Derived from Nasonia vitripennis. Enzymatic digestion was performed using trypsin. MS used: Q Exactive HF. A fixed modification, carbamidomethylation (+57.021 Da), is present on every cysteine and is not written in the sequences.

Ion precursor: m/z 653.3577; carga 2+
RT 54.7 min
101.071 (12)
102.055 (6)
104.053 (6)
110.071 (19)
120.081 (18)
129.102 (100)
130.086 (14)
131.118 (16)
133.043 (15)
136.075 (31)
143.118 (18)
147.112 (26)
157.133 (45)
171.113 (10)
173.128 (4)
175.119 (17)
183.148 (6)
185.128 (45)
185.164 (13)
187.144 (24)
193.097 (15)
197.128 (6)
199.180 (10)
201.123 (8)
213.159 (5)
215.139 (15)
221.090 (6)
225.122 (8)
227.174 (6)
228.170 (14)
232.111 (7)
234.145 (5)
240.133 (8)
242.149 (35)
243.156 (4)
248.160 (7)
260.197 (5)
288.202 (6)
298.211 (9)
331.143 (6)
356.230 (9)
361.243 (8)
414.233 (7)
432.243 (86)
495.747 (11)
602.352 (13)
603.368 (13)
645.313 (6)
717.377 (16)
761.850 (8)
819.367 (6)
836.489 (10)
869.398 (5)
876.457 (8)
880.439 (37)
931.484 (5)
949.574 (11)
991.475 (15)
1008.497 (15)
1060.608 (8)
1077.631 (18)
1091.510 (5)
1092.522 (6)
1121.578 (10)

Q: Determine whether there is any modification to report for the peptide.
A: Negative.

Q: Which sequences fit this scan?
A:
1. AIIQYDGIPSTK (99%)

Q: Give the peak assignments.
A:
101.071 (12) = Imm-Q
102.055 (6) = unassigned
104.053 (6) = unassigned
110.071 (19) = unassigned
120.081 (18) = unassigned
129.102 (100) = y1-18
130.086 (14) = y1-17
131.118 (16) = unassigned
133.043 (15) = unassigned
136.075 (31) = Imm-Y
143.118 (18) = internal-GI-28
147.112 (26) = y1
157.133 (45) = a2
171.113 (10) = internal-GI
173.128 (4) = unassigned
175.119 (17) = unassigned
183.148 (6) = unassigned
185.128 (45) = b2
185.164 (13) = unassigned
187.144 (24) = unassigned
193.097 (15) = unassigned
197.128 (6) = unassigned
199.180 (10) = internal-II-28
201.123 (8) = unassigned
213.159 (5) = unassigned
215.139 (15) = unassigned
221.090 (6) = unassigned
225.122 (8) = unassigned
227.174 (6) = internal-II
228.170 (14) = unassigned
232.111 (7) = unassigned
234.145 (5) = unassigned
240.133 (8) = unassigned
242.149 (35) = internal-IQ
243.156 (4) = unassigned
248.160 (7) = y2
260.197 (5) = unassigned
288.202 (6) = unassigned
298.211 (9) = b3
331.143 (6) = unassigned
356.230 (9) = unassigned
361.243 (8) = unassigned
414.233 (7) = y4-18
432.243 (86) = y4
495.747 (11) = y9-18^2
602.352 (13) = y6
603.368 (13) = unassigned
645.313 (6) = unassigned
717.377 (16) = y7
761.850 (8) = unassigned
819.367 (6) = unassigned
836.489 (10) = unassigned
869.398 (5) = unassigned
876.457 (8) = unassigned
880.439 (37) = y8
931.484 (5) = unassigned
949.574 (11) = unassigned
991.475 (15) = y9-17
1008.497 (15) = y9
1060.608 (8) = unassigned
1077.631 (18) = unassigned
1091.510 (5) = unassigned
1092.522 (6) = unassigned
1121.578 (10) = y10
Apparently also in the isolation window: VKQLTNFITLK (2+), giving b2 228.170, y2 260.197, b3 356.230, y3 361.243, y7 836.489, y8 949.574, y9 1077.631